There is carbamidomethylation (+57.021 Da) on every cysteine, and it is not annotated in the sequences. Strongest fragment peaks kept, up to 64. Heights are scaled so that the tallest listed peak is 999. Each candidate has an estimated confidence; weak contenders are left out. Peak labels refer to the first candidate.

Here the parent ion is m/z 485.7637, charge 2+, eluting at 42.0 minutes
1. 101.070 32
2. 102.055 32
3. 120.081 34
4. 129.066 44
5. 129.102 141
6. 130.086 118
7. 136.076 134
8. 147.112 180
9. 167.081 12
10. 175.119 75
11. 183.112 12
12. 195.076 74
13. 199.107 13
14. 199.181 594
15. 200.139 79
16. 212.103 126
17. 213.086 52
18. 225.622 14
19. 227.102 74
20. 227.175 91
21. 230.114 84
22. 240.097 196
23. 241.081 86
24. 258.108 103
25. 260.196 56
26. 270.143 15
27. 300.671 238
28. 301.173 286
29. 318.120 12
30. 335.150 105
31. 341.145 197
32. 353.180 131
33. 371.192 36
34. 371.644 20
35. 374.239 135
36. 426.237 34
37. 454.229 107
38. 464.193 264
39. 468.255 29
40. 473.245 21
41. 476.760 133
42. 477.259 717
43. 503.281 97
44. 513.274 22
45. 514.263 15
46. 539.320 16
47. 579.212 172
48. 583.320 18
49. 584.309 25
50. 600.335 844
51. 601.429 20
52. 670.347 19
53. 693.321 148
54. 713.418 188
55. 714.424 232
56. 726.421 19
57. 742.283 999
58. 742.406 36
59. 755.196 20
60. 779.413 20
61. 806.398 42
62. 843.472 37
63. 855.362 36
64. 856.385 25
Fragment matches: 147.112 = y1 +K; 260.196 = y2 +L; 374.239 = y3 +N; 503.281 = y4 +E; 600.335 = y5 +P; 300.671 = y5++; 713.418 = y6 +L; 258.108 = b2 +QE; 371.192 = b3 +L; 129.102 = y1-H2O; 130.086 = y1-NH3; 240.097 = b2-H2O; 241.081 = b2-NH3; 353.180 = b3-H2O; 693.321 = b6-H2O; 806.398 = b7-H2O; 101.070 = a1; 230.114 = a2; 476.760 = parent-H2O++; 199.107 = int PE-CO; 227.102 = int PE; 341.145 = int PEN; 454.229 = int LPEN; 102.055 = imm. E
Rank 1: QELPENLK
Confidence in the match: confident, 99%
Formula: C42H71N11O15
Intensity explained: 43%
Bonds covered: 6 of 7
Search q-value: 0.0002
Protein match: Male fertility factor kl3 (kl-3, A8Y5B7)
Protein positions: 2063-2070
Protein's organism: Drosophila melanogaster
Stretches of unproven order: Q1-E2

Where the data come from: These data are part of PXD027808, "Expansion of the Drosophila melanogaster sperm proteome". Organism of origin: Drosophila melanogaster. Sample details: strain: w1118; material: sperm from seminal vesicles; time: 7 days old; medium: cornmeal medium. Proteins were cut into peptides with trypsin. MS used: Q Exactive.